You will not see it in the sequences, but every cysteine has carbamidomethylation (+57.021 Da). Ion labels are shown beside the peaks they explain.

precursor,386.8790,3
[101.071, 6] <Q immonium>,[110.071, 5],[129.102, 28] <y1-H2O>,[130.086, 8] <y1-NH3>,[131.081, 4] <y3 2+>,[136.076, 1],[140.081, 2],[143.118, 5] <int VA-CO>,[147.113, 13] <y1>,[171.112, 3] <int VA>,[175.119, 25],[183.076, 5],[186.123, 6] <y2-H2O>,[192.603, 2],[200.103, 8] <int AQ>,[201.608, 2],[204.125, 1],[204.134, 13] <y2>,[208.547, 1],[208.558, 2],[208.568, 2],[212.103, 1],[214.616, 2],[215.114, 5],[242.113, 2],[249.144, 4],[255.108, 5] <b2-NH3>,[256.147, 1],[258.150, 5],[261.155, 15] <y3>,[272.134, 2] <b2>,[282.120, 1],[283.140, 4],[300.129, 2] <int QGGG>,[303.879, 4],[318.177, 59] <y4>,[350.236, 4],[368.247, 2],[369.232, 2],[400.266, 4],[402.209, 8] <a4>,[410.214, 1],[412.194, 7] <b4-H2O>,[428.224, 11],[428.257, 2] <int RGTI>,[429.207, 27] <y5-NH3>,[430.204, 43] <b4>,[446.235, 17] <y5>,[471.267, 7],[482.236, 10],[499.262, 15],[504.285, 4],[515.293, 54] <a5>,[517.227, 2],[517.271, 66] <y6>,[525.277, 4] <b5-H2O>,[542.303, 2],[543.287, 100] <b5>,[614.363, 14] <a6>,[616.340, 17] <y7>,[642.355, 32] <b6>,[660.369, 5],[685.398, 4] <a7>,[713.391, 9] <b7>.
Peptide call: DRGTIVAQGGGK
Certainty: confident, 99%
Modifications: none; Formula: C47H83N17O17; Calculated monoisotopic mass: 1157.6153 Da; Mass error: -0.1 ppm; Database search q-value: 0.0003; From protein: Protein unc-45 homolog B (UNC45B, Q8IWX7); Protein positions: 666-677; Protein's organism: Homo sapiens; Precursor neutral mass: 1157.615 Da

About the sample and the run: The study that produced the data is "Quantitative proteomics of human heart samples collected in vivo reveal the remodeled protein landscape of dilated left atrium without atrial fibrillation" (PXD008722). The sample originates from Homo sapiens. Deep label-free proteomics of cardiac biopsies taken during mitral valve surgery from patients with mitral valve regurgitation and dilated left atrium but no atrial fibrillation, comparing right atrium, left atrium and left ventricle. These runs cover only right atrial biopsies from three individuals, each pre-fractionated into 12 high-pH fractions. Peptides were produced with trypsin as the protease. Spectra were recorded on Q Exactive using HCD fragmentation.